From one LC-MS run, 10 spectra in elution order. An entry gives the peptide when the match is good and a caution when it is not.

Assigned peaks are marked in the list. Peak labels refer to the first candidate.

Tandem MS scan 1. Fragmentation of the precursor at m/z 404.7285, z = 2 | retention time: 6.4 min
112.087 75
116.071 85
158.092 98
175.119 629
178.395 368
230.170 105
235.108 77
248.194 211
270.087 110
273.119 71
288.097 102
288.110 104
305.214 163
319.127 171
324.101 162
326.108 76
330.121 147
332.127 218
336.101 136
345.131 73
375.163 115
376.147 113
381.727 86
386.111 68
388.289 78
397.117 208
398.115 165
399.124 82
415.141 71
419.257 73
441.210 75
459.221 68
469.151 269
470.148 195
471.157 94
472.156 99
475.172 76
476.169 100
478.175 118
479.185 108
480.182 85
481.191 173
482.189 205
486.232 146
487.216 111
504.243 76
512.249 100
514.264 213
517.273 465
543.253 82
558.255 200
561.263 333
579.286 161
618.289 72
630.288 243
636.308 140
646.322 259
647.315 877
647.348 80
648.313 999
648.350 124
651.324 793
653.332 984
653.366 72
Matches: unknown

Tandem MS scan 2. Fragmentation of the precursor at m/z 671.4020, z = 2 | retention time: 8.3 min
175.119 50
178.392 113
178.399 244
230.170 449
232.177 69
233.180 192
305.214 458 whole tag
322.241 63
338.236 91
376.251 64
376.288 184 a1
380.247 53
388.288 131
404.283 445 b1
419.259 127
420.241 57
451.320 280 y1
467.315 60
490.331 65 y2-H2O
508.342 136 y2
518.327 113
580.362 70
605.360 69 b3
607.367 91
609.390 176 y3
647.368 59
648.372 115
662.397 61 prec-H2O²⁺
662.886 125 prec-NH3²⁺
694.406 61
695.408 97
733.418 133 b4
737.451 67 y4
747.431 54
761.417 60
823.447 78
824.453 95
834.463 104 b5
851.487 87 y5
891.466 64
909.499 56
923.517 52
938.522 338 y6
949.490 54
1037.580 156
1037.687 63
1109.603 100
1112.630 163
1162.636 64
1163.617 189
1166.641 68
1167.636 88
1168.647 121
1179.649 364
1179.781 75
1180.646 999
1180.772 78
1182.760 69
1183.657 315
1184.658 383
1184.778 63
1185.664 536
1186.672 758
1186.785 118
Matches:
* [+304.2071]-VSNQTGK[+304.2071] (confidence 95%)
PTMs: a TMTpro tag on the N-terminus and a TMTpro tag on K7; Taxon: Saccharomyces cerevisiae

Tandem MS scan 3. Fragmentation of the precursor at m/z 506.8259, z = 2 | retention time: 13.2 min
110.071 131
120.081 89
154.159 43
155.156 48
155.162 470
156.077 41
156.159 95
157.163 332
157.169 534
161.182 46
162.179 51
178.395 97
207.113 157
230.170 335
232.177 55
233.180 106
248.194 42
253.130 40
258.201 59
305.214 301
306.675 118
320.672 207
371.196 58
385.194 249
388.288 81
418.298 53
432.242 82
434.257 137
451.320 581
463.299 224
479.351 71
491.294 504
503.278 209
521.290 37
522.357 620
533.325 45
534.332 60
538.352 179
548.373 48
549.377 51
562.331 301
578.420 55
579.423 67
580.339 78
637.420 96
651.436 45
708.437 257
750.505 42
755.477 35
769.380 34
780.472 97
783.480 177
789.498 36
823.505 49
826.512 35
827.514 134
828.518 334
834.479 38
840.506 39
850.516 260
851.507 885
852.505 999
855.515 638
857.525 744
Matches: unknown

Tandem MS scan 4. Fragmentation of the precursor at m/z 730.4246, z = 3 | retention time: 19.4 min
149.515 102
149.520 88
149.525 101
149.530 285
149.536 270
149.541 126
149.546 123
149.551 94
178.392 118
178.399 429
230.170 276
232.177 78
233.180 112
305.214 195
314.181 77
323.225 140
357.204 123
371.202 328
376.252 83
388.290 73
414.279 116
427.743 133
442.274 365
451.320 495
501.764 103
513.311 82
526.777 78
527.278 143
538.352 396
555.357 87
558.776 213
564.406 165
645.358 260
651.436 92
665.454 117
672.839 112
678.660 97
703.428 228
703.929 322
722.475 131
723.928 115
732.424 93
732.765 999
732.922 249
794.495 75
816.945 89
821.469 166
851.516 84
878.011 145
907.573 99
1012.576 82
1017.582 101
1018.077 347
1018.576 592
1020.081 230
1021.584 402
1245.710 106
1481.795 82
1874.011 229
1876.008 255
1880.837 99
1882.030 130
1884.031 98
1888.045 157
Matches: no confident match

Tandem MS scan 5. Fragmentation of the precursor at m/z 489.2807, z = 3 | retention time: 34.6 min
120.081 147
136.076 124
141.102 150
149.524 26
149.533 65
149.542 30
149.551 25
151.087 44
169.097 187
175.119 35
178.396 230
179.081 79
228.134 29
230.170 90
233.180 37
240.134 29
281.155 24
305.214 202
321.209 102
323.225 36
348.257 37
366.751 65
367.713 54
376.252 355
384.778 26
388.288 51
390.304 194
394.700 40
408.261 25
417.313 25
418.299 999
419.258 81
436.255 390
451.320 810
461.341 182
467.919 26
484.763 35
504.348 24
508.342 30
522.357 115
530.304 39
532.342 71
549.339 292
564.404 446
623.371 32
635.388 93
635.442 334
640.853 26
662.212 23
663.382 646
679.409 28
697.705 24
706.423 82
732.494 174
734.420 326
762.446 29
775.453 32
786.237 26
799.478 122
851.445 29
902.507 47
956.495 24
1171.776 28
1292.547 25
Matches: unidentified

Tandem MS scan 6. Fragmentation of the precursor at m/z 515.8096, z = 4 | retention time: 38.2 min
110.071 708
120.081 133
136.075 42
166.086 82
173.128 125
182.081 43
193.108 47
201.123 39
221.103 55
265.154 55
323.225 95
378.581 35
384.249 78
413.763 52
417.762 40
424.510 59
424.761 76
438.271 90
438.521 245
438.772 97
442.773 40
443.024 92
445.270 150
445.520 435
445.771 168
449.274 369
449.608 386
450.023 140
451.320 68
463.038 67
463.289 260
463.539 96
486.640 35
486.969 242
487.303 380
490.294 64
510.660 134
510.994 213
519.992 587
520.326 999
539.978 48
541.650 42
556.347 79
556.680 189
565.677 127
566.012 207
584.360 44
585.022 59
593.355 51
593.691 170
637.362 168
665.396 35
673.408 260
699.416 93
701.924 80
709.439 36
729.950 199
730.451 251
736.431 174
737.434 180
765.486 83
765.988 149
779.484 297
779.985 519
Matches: no reliable match

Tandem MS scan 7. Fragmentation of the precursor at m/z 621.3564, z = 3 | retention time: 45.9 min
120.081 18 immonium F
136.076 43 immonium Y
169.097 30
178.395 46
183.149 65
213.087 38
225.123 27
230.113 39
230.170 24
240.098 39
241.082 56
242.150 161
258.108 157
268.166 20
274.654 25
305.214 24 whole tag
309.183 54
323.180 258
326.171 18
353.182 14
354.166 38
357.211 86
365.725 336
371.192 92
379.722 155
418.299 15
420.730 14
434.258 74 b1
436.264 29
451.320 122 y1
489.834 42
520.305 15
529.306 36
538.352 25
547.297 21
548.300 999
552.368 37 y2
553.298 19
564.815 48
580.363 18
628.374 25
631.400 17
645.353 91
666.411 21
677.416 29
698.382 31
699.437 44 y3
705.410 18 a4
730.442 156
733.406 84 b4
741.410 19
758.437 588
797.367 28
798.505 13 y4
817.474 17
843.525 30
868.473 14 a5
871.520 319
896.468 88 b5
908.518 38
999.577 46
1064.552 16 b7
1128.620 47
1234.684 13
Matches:
* [+304.2071]-EEGLYPAVFTK[+304.2071] (confidence 90%)
PTMs: a TMTpro tag on the N-terminus and a TMTpro tag on K11; Taxon: Saccharomyces cerevisiae

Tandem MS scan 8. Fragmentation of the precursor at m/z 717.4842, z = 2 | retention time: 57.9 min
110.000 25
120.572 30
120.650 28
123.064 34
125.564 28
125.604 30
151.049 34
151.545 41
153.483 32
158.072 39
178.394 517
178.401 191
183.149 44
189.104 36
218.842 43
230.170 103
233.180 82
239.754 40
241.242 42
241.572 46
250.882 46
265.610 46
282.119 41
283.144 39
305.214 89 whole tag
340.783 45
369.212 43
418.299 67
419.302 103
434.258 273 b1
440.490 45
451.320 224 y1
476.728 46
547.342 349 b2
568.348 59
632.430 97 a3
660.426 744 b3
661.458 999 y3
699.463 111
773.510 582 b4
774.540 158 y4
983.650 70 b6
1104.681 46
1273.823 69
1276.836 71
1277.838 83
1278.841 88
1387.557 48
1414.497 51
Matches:
* [+304.2071]-ELLIPLK[+304.2071] (confidence 60%)

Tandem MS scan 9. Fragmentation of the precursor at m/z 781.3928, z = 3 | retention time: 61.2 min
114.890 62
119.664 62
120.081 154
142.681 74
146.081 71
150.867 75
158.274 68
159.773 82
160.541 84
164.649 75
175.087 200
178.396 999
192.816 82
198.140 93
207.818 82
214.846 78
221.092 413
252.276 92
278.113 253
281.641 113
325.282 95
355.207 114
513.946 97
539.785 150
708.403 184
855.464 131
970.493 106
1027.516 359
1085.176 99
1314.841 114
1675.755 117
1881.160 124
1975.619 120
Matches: none found

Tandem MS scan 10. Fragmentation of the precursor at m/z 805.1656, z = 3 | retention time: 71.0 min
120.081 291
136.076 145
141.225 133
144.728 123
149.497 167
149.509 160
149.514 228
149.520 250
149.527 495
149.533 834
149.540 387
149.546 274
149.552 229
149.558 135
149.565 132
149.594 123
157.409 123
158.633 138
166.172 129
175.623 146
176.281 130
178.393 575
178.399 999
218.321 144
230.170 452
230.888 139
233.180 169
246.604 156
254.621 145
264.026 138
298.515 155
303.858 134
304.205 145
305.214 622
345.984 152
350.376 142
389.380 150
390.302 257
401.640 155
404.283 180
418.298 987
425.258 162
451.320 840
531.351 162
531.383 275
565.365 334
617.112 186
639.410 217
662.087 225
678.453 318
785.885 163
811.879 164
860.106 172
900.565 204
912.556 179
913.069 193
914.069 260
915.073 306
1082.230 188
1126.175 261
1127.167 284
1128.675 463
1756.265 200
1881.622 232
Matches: no confident match

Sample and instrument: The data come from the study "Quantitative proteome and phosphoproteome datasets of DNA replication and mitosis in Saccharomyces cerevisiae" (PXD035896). This sample is of Saccharomyces cerevisiae origin. The study profiles proteome and phosphoproteome changes during S-phase progression and mitotic arrest in budding yeast. Triplicate cultures were synchronized in G1 with alpha factor and released into fresh medium (harvested at 30 and 40 min, early and late S-phase) or into nocodazole (harvested at 90 min, mitotic arrest). Samples were multiplexed with TMT isobaric tags. Cells harvested by centrifugation, rinsed with 20% TCA, digested, TMT-labelled and multiplexed; proteome and phosphopeptide-enriched fractions analysed on Orbitrap Fusion Lumos and Orbitrap Eclipse. Conditions of this sample: strain: W303; material: cells; genotype: wild type; medium: YEPD (yeast extract, peptone, glucose); method: TMT isobaric labelling. The proteins underwent trypsin digestion. Fragmentation: HCD.